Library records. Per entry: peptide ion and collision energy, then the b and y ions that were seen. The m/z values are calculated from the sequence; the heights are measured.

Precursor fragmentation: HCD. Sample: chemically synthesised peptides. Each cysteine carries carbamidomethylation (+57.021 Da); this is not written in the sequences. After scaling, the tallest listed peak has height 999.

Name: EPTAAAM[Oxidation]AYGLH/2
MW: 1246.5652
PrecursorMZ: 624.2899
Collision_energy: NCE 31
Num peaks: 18
156.077 919 y1
227.103 60 b2
269.161 160 y2
326.182 430 y3
354.163 60 y6^2+
389.681 60 y7^2+
399.187 60 b4
425.200 100 y8^2+
460.718 70 y9^2+
489.246 320 y4
511.242 100 y10^2+
559.769 170 y11^2+
560.283 370 y5
707.318 380 y6
778.355 999 y7
849.392 659 y8
920.429 200 y9
1021.477 180 y10

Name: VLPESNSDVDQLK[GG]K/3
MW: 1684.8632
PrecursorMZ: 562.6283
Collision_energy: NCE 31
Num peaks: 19
147.113 70 y1
213.160 220 b2
373.214 40 y5^2+
389.251 170 y2
422.748 20 y6^2+
502.335 140 y3
624.315 50 y10^2+
630.393 100 y4
688.836 30 y11^2+
737.363 999 y12^2+
745.420 260 y5
793.905 20 y13^2+
842.389 10 b8
844.489 70 y6
959.516 60 y7
1046.548 70 y8
1160.591 30 y9
1247.623 120 y10
1376.665 20 y11

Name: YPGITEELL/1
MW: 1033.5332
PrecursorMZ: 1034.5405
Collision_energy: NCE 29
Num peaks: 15
132.102 20 y1
245.186 30 y2
261.123 130 b2
318.145 410 b3
374.229 40 y3
431.229 380 b4
503.271 10 y4
532.277 240 b5
604.319 70 y5
661.319 340 b6
717.403 20 y6
774.424 30 y7
790.362 999 b7
871.477 420 y8
903.446 679 b8

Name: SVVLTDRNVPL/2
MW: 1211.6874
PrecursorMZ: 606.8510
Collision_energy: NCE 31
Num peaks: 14
187.108 270 b2
229.155 999 y2
286.176 170 b3
399.260 20 b4
443.243 10 b8^2+
492.777 10 b9^2+
598.367 30 y5
713.394 60 y6
771.436 20 b7
814.442 250 y7
885.479 120 b8
927.526 240 y8
984.547 470 b9
1026.594 160 y9

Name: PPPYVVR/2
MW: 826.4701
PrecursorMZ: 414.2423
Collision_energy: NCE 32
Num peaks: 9
175.119 220 y1
195.113 60 b2
274.187 40 y2
317.190 300 y5^2+
365.716 569 y6^2+
373.256 130 y3
536.319 200 y4
633.372 999 y5
730.425 370 y6

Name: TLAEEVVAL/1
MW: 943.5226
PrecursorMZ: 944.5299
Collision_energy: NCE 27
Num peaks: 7
215.139 50 b2
286.176 80 b3
415.219 150 b4
544.261 460 b5
643.330 999 b6
742.398 410 b7
813.435 280 b8